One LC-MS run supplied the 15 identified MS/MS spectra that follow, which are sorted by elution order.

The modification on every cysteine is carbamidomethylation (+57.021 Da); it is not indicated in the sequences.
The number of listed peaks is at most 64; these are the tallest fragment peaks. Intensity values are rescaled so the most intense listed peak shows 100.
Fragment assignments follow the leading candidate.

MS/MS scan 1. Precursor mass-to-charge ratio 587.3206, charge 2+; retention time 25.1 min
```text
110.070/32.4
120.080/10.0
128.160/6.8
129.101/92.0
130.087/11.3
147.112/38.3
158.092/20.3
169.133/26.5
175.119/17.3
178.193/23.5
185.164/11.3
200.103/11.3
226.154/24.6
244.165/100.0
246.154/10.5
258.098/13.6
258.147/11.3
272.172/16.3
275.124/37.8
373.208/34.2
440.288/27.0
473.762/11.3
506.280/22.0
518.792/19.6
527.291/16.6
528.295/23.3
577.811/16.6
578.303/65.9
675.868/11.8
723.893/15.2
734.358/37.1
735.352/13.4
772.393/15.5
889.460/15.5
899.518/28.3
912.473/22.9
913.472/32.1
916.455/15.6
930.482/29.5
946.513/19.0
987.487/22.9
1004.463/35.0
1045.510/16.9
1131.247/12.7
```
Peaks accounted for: H immonium 110.070; y1-H2O+ 129.101; y1-NH3+ 130.087; y1+ 147.112; y2-H2O+ 226.154; y2+ 244.165; b2+ 275.124; y4+ 440.288; y10++ 518.792; b7+ 734.358; y9+ 899.518; b9-H2O+ 912.473; b9+ 930.482
Proposed sequence: HHTSSAIPVPK - 99%
Molecular formula: C52H84N16O15
Theoretical neutral mass: 1172.6302 Da
Order taken from the database: T3-I7, P8-V9

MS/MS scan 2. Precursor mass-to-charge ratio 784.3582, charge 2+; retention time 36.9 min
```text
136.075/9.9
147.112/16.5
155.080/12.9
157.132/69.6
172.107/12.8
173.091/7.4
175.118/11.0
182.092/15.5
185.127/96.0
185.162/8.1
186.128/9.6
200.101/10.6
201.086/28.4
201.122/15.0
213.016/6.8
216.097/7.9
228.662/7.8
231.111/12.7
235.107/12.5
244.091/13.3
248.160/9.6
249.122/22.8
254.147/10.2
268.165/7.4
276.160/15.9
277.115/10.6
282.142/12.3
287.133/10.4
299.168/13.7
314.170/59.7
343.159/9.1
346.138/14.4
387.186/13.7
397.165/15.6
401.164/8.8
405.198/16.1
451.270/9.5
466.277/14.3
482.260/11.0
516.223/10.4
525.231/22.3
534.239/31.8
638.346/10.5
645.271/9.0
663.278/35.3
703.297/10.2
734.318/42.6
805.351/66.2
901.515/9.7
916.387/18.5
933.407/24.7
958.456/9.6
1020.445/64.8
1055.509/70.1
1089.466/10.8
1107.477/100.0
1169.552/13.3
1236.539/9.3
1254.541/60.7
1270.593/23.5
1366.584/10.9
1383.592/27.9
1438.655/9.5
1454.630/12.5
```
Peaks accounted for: y1+ 147.112; a2+ 157.132; internal QA-CO 172.107; internal AE-CO 173.091; b2+ 185.127; internal QA 200.101; internal AE 201.086; internal SQ 216.097; internal FS 235.107; internal EF-CO 249.122; y2+ 276.160; internal EF 277.115; internal SQA 287.133; b3+ 314.170; y3-H2O+ 387.186; internal AAEE 401.164; y3+ 405.198; y4-H2O+ 516.223; y4+ 534.239; y5-H2O+ 645.271; y5+ 663.278; y6+ 734.318; y7+ 805.351; y8-NH3+ 916.387; y8+ 933.407; y9+ 1020.445; y10-H2O+ 1089.466; y10+ 1107.477; y11-H2O+ 1236.539; y11+ 1254.541; y12+ 1383.592; y13+ 1454.630
Proposed sequence: LAEFSSQAAEEEEK - 99%
Molecular formula: C66H102N16O28
Theoretical neutral mass: 1566.7049 Da
Order taken from the database: none

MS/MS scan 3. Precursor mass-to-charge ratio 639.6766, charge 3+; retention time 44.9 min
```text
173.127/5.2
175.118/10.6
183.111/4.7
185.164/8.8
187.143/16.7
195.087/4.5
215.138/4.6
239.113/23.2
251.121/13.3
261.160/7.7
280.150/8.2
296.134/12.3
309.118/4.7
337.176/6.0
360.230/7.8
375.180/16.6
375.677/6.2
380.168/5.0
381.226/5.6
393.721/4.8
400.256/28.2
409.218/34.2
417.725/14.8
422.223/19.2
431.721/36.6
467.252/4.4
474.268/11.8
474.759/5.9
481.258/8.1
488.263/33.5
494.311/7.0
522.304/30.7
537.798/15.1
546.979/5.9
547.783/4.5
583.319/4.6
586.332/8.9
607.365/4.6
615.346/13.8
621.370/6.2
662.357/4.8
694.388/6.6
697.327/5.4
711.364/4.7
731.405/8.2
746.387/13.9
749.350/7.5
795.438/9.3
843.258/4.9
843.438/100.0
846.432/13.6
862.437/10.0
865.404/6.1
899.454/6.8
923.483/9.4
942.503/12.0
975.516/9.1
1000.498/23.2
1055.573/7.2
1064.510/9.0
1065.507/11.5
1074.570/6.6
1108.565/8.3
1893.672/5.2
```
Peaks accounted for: b6++ 375.180; y4+ 400.256; y8++ 422.223; b7++ 431.721; b8++ 488.263; b9++ 537.798; y6+ 615.346; y7+ 746.387; b6+ 749.350; y8+ 843.438; b7+ 862.437; y9+ 942.503; b8+ 975.516
Proposed sequence: HKQHSMILVPMNTPGVK - 90%
Molecular formula: C84H141N25O22S2
Theoretical neutral mass: 1916.0124 Da
Order taken from the database: H1-M6, N12-T13, P14-K17

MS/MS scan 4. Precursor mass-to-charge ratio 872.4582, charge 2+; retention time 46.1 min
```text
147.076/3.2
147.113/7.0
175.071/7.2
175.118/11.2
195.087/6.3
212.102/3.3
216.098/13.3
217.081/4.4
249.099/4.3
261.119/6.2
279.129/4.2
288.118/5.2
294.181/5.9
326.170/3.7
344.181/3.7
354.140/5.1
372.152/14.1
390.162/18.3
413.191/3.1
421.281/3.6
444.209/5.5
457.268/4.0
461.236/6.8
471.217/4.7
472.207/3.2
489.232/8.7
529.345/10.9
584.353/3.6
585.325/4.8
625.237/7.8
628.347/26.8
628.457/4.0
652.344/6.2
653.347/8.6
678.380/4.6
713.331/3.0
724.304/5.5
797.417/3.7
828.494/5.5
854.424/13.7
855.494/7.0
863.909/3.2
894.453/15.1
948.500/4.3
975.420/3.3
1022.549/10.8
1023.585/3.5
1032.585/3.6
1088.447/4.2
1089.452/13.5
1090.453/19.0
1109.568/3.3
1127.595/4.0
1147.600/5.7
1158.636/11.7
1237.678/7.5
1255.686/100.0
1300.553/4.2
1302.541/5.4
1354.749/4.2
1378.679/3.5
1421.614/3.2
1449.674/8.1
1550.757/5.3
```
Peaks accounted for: a2+ 147.076; y1+ 147.113; b2+ 175.071; internal SQ 216.098; internal TD 217.081; internal VPP 294.181; b4-H2O+ 372.152; b4+ 390.162; internal PPIL 421.281; a5+ 461.236; b5-H2O+ 471.217; b5-NH3+ 472.207; b5+ 489.232; y11++ 628.347; internal PPILQE 678.380; y8+ 948.500; y10+ 1158.636; y11-H2O+ 1237.678; y11+ 1255.686; y12+ 1354.749
Proposed sequence: SSSQVPPILQETDKSK - 90%
Molecular formula: C74H126N20O28
Theoretical neutral mass: 1742.9050 Da
Order taken from the database: S3-Q4, P7-I8, L9-S15

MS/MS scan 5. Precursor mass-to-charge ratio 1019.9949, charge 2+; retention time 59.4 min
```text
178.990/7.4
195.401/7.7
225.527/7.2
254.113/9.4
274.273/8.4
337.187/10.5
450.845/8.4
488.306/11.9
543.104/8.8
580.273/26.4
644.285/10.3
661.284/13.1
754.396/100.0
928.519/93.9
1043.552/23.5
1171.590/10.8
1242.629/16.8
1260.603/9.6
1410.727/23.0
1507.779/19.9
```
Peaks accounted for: internal PPAA 337.187; internal PPAAQD 580.273; y16++ 754.396; y10+ 928.519; y11+ 1043.552; y12+ 1171.590; y13+ 1242.629; y15+ 1410.727; y16+ 1507.779
Proposed sequence: EMSPSPPAAQDPGGTALVSAR - 90%
Molecular formula: C85H139N25O31S
Theoretical neutral mass: 2037.9790 Da
Order taken from the database: E1-S5, P7-A8, P12-R21

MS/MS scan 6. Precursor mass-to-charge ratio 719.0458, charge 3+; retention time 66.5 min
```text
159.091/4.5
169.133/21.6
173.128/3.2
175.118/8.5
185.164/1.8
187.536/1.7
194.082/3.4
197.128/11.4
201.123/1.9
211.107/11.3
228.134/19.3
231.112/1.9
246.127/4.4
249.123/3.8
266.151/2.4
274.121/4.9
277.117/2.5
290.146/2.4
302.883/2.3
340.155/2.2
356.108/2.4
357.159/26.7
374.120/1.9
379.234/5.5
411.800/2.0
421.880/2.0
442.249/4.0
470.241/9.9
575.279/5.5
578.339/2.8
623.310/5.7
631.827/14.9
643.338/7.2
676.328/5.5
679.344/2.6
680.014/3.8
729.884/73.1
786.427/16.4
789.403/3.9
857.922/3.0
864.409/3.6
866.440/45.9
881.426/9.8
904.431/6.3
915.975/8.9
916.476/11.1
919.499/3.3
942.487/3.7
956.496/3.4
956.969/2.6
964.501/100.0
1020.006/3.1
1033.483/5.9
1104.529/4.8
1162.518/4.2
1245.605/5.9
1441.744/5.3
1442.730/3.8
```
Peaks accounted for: internal PV-CO 169.133; y1+ 175.118; internal PV 197.128; b2-NH3+ 211.107; b2+ 228.134; internal CL-CO 246.127; internal CL 274.121; internal PVC 357.159; internal PVCL 470.241; internal PVPGAR 578.339; y12-NH3++ 623.310; y12++ 631.827; y18+++ 643.338; y14++ 729.884; y15++ 786.427; y16-NH3++ 857.922; y8-NH3+ 864.409; y16++ 866.440; y8+ 881.426; y17++ 915.975; y17++ 13C 916.476; y18++ 964.501; y12-NH3+ 1245.605; y14-NH3+ 1441.744
Proposed sequence: VQPVCLPVPGARPPPGTPCR - 90%
Molecular formula: C94H155N29O25S2
Theoretical neutral mass: 2154.1190 Da
Order taken from the database: V1-Q2, P7-V8, P9-R12, P13-C19
Probable co-eluting peptide: EFEEDLTGIDDR (2+, m/z 719.82): b2+ 277.117; y2+ 290.146; y5+ 575.279; y6+ 676.328; y7+ 789.403; y8+ 904.431; y9+ 1033.483; y10+ 1162.518

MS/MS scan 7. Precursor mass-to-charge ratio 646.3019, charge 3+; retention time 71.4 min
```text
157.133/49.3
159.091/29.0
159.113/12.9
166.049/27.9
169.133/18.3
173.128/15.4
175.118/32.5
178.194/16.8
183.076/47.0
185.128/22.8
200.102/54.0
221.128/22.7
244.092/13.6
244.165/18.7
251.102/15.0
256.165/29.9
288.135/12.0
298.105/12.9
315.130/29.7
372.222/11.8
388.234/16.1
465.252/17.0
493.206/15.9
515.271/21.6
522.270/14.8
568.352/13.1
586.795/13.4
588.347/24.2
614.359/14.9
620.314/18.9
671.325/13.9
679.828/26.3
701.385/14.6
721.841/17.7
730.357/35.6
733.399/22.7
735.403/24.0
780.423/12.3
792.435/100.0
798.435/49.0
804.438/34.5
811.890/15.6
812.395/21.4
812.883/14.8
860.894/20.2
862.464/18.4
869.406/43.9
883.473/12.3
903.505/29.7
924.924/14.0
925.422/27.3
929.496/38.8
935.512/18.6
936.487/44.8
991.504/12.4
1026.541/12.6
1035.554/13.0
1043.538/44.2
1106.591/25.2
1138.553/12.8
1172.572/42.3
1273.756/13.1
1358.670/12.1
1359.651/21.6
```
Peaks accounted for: W immonium 159.091; y1+ 175.118; b2-NH3+ 183.076; b2+ 200.102; internal QD 244.092; internal TW 288.135; b3-NH3+ 298.105; b3+ 315.130; y3+ 388.234; y8++ 465.252; y9++ 522.270; y10++ 586.795; y5+ 588.347; y11-NH3++ 671.325; y11++ 679.828; y12-NH3++ 721.841; y12++ 730.357; y6+ 735.403; y7+ 792.435; y13++ 811.890; y13++ 13C 812.395; y14-NH3++ 860.894; y14++ 869.406; y15-NH3++ 924.924; y15-NH3++ 13C 925.422; y8+ 929.496; y9+ 1043.538; y10+ 1172.572; y11+ 1358.670
Proposed sequence: AQDYTWENHGFSLVNR - 99%
Molecular formula: C86H121N25O27
Theoretical neutral mass: 1935.8864 Da
Order taken from the database: A1-Q2, S12-L13, V14-N15

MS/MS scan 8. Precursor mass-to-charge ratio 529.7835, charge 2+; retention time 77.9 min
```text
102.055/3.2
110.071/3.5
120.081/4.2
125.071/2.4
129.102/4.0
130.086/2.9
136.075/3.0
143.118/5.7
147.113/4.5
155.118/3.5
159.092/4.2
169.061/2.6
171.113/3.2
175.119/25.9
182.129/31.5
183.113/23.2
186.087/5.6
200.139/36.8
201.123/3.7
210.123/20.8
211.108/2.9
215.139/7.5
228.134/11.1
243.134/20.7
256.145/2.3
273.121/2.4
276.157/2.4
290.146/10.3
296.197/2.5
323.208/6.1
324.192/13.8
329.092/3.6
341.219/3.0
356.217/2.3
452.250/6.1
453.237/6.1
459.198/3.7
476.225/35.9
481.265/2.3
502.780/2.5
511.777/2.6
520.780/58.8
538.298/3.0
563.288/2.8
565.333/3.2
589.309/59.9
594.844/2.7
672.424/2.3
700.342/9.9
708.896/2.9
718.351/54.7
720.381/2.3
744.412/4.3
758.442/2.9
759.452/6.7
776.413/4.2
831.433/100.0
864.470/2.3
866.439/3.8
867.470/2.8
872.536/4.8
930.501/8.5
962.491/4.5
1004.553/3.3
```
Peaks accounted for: E immonium 102.055; W immonium 159.092; y1+ 175.119; a2+ 200.139; b2-H2O+ 210.123; b2-NH3+ 211.108; internal LE-CO 215.139; b2+ 228.134; internal LE 243.134; y2-NH3+ 273.121; y2+ 290.146; b3-H2O+ 323.208; b3-NH3+ 324.192; b3+ 341.219; internal LEL 356.217; b4-H2O+ 452.250; b4-NH3+ 453.237; y3-NH3+ 459.198; y3+ 476.225; p-H2O++ 520.780; b5-H2O+ 565.333; y4+ 589.309; y5-H2O+ 700.342; y5+ 718.351; y6+ 831.433; b7-H2O+ 866.439; y7+ 930.501
Proposed sequence: QVLELWDR - 99%
Molecular formula: C48H75N13O14
Theoretical neutral mass: 1057.5556 Da
Order taken from the database: none

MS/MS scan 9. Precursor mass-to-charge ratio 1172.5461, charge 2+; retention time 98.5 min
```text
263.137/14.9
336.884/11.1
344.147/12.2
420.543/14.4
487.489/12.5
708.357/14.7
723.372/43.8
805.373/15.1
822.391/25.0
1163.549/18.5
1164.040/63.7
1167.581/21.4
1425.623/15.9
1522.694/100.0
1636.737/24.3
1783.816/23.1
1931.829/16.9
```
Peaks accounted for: b6+ 708.357; y6+ 723.372; b7-NH3+ 805.373; b7+ 822.391; p-H2O++ 1163.549; p-NH3++ 1164.040; y10+ 1167.581; y12+ 1425.623; y13+ 1522.694; y14+ 1636.737; y15+ 1783.816
Proposed sequence: KPGMFFNPEESELDLTYGNR - 90%
Molecular formula: C104H154N26O34S
Theoretical neutral mass: 2343.0841 Da
Order taken from the database: K1-F5, S11-D14, L15-R20

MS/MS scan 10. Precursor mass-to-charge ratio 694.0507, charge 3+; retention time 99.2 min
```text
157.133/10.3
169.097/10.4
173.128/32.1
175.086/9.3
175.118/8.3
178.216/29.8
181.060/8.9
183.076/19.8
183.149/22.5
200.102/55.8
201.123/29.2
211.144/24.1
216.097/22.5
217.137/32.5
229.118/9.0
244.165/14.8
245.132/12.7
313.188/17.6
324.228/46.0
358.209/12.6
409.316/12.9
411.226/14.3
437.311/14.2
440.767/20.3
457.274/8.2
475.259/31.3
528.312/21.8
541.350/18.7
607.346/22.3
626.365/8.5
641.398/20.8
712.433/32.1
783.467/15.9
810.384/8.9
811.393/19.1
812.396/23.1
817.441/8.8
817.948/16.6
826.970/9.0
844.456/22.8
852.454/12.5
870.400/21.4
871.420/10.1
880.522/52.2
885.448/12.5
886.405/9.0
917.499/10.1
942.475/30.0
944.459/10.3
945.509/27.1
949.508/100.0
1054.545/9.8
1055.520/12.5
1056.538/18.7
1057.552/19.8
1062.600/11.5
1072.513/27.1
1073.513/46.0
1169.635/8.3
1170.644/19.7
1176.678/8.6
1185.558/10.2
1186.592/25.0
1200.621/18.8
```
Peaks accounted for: y2+ 244.165; y3+ 358.209; y9++ 440.767; y4+ 457.274; y5+ 528.312; b4+ 541.350; y6+ 641.398; y7+ 712.433; y8+ 783.467; y16-H2O++ 817.948; b7+ 844.456; y9+ 880.522; b9-H2O+ 1054.545; b10+ 1200.621
Proposed sequence: KWLISTDLDQPAAIAVNPK - 99%
Molecular formula: C95H154N24O28
Theoretical neutral mass: 2079.1364 Da
Order taken from the database: K1-I4, S5-D7, L8-Q10, P18-K19

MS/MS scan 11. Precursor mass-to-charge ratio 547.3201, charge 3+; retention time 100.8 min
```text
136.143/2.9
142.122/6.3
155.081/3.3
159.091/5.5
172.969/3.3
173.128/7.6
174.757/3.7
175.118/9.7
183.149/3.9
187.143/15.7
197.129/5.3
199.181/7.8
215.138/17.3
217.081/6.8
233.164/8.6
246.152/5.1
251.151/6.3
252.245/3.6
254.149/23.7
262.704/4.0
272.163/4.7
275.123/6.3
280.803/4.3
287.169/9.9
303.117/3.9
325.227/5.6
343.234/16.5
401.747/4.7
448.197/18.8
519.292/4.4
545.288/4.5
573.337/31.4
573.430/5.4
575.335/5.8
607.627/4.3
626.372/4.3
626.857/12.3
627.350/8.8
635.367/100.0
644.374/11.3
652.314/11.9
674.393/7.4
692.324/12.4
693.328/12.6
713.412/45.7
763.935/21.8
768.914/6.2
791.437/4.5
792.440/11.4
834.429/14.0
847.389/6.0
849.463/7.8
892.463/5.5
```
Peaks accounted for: y1+ 175.118; a2+ 187.143; b2-H2O+ 197.129; b2+ 215.138; b3-H2O+ 254.149; b3+ 272.163; y7++ 401.747; y12-NH3++ 626.857; y12++ 635.367; y14++ 713.412; y15++ 763.935
Proposed sequence: LTGVPAALDLITSGRR - 90%
Molecular formula: C71H126N22O22
Theoretical neutral mass: 1638.9417 Da
Order taken from the database: P5-D9, L10-R15

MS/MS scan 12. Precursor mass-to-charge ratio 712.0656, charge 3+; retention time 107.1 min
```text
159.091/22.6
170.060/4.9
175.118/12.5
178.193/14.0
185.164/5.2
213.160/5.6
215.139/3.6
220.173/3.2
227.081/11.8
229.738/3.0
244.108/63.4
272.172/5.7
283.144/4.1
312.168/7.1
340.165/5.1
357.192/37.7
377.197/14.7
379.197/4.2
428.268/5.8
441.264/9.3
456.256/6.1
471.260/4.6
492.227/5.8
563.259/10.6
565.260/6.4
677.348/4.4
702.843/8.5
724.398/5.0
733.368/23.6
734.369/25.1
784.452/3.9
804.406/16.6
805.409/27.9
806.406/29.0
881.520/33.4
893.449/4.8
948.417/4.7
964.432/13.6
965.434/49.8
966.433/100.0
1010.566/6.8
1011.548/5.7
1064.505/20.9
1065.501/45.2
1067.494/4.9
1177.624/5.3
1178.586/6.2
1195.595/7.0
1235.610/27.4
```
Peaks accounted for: y1+ 175.118; y2+ 272.172; y8++ 441.264; b5+ 471.260; b8+ 724.398; y8+ 881.520; y9+ 1010.566; b11+ 1011.548
Proposed sequence: LGAQTPVGVSTLEPGQTLLPR - 90%
Molecular formula: C94H160N26O30
Theoretical neutral mass: 2133.1794 Da
Order taken from the database: L1-T5, P6-G8, V9-T11, P14-L19

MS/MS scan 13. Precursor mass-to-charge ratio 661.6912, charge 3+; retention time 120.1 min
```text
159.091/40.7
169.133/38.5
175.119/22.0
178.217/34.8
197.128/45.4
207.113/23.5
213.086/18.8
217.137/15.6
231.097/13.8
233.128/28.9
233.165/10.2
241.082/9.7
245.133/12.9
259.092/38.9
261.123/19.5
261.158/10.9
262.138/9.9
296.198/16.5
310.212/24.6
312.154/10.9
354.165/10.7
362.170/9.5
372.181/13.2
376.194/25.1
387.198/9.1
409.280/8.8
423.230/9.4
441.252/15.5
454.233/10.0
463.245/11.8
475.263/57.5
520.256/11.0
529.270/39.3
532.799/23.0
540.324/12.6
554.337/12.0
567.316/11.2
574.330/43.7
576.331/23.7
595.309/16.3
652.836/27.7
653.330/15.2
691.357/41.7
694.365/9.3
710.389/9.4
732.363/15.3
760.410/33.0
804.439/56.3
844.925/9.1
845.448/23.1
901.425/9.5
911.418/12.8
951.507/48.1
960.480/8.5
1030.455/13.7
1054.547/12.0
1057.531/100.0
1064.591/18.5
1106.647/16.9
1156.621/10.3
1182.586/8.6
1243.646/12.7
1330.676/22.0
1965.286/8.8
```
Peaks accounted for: a2+ 169.133; b2+ 197.128; y2+ 262.138; b3+ 296.198; internal PVI 310.212; internal VPD 312.154; b4+ 409.280; y7++ 423.230; internal PVIM 441.252; y9-H2O++ 520.256; y9++ 529.270; b5+ 540.324; internal PVIML 554.337; y5+ 595.309; y6+ 732.363; y7+ 845.448; y8+ 960.480; y9+ 1057.531; y10+ 1156.621; y11+ 1243.646; y12+ 1330.676
Proposed sequence: VPVIMLSSVPDLHGYIDK - 99%
Molecular formula: C91H147N21O26S
Theoretical neutral mass: 1982.0547 Da
Order taken from the database: V1-P2, G14-I16, D17-K18
Probable co-eluting peptide: AYPDVAALSDGYWVVSNR (3+, m/z 661.66): y1+ 175.119; y3+ 376.194; y4+ 475.263; y5+ 574.330; y6+ 760.410

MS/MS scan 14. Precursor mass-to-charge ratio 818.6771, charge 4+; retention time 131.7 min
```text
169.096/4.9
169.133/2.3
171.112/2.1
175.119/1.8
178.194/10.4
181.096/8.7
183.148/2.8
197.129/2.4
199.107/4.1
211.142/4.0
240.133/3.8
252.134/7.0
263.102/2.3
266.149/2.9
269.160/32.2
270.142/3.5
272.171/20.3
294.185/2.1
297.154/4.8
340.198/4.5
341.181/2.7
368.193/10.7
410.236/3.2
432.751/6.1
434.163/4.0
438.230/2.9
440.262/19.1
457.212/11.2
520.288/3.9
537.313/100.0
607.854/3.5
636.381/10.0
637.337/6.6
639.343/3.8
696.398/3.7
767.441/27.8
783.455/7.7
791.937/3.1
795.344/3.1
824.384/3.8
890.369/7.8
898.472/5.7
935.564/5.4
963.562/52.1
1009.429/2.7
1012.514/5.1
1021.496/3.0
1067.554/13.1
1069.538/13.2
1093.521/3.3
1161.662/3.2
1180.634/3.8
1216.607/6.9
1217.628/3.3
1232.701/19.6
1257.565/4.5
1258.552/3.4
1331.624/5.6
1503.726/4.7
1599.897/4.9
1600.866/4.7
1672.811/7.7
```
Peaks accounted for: internal PA 169.096; internal PV-CO 169.133; internal GL 171.112; y1+ 175.119; internal PT-H2O 181.096; internal PL-CO 183.148; internal PV 197.129; internal PT 199.107; internal PL 211.142; internal PAA 240.133; internal PTA-H2O 252.134; internal DF 263.102; internal PPA 266.149; y5++ 269.160; internal PTA 270.142; y2+ 272.171; internal PAAG 297.154; internal TAPA 341.181; internal PAAGA 368.193; internal PAAGL 410.236; b10++ 432.751; internal DFGN 434.163; y4+ 440.262; internal PLMD 457.212; y5-NH3+ 520.288; y5+ 537.313; b14-H2O++ 607.854; y6+ 636.381; b8+ 696.398; b9+ 767.441; y7+ 783.455; b19-NH3++ 791.937; y8+ 898.472; a11+ 935.564; b11+ 963.562; y9+ 1012.514; y10+ 1069.538; b13+ 1161.662; y11+ 1216.607; b14+ 1232.701; y12+ 1331.624; b19+ 1599.897; y15+ 1672.811
Proposed sequence: KPAAGLSAAPVPTAPAAGAPLMDFGNDFVPPAPR - 99%
Molecular formula: C149H231N39O42S
Theoretical neutral mass: 3270.6860 Da
Order taken from the database: K1-A8, P12-T13, P15-A19, P20-M22, P31-A32

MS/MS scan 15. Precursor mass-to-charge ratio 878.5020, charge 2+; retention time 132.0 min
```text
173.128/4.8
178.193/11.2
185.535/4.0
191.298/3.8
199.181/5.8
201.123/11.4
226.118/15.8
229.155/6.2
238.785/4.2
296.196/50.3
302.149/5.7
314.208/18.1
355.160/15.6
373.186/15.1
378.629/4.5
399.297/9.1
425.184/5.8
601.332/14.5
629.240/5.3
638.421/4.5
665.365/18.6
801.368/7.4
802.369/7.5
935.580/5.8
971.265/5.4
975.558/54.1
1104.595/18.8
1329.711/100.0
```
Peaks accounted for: a2+ 173.128; b2+ 201.123; internal PQ 226.118; b3-H2O+ 296.196; b3+ 314.208; internal PQE 355.160; internal PVLFSG 601.332; y12++ 665.365; y9+ 975.558; y10+ 1104.595; y12+ 1329.711
Proposed sequence: LSIIPQEPVLFSGTVR - 90%
Molecular formula: C81H134N20O23
Theoretical neutral mass: 1754.9931 Da
Order taken from the database: L1-S2, P5-Q6, P8-R16

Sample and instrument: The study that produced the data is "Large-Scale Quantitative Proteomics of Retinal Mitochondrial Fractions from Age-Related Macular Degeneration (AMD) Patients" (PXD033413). The sample originates from Homo sapiens. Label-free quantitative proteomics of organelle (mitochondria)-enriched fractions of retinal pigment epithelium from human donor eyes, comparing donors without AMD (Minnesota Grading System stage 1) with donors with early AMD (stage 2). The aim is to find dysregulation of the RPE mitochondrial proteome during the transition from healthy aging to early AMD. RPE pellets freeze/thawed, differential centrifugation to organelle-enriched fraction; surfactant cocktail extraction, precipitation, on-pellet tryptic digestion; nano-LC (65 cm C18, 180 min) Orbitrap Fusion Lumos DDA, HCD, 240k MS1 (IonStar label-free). Sample conditions: material: retinal pigment epithelium, organelle-enriched fraction; clinical group: no AMD (Minnesota Grading System stage 1). The digest was prepared with trypsin. Analysis was carried out on Orbitrap Fusion Lumos.